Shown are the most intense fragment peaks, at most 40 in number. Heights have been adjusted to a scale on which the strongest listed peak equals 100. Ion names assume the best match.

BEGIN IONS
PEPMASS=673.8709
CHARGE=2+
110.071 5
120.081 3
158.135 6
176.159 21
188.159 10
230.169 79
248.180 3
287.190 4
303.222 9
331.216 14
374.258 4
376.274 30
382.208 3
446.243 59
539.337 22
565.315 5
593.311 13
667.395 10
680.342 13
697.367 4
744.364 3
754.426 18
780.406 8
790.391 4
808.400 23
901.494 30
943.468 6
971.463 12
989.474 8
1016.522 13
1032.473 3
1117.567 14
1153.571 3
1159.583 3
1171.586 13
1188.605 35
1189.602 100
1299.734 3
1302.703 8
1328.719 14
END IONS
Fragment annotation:
376.274	y1
539.337	y2
667.395	y3
754.426	y4
901.494	y5
1016.522	y6
331.216	b1
446.243	b2
593.311	b3
680.342	b4
808.400	b5
971.463	b6
790.391	b5-18
303.222	a1
565.315	a3
780.406	a5
943.468	a6
120.081	imm. F
230.169	whole tag
ID: (+229.16)-TDFSQYK(+229.16) (0.99)
Elemental formula: C56[13C]8H97N11[15N]2O18 | Precursor mass error: -0.8 ppm | Matched intensity: 58% | Neutral mass: 1345.727 Da

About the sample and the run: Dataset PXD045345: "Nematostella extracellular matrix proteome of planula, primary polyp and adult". Species of origin: Nematostella vectensis. Recorded for this sample: material: decellularized mesoglea (extracellular matrix). enzyme=trypsin. Instrument of acquisition: Q Exactive.